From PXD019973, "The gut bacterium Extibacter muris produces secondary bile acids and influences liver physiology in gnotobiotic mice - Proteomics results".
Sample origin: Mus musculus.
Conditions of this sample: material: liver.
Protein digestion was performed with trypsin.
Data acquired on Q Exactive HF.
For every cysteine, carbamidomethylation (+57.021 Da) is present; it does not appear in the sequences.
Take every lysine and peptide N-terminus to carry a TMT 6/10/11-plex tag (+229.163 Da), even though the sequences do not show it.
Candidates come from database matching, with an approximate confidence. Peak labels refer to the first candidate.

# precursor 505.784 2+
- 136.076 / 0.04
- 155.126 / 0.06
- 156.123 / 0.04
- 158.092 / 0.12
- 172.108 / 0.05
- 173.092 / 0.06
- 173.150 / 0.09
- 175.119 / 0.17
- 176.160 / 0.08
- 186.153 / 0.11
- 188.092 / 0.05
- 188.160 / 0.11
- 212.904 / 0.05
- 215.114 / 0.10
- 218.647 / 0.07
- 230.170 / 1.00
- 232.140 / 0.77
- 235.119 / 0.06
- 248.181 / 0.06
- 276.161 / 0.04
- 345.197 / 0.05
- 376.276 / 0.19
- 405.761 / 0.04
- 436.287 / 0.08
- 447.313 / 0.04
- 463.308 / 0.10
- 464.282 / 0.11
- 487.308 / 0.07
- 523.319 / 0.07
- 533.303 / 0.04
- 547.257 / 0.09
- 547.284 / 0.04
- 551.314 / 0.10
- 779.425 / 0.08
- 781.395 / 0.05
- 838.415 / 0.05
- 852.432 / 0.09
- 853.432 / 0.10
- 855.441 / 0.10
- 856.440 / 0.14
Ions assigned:
  175.119 y1 +R
  232.140 y2 +G
  547.284 y5 +SID
  464.282 b2 +PH
  551.314 b3 +S
  779.425 b5 +ID
  158.092 y1-NH3
  215.114 y2-NH3
  533.303 b3-H2O
  436.287 a2
  523.319 a3
  230.170 intact tag
Leading candidate: PHSIDGR
Estimated probability: 0.95
Modifications: only the fixed ones | Formula: C40[13C]4H72N13[15N]O13 | Calculated mass: 1009.5508 Da | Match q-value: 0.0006 | Precursor neutral mass: 1009.553 Da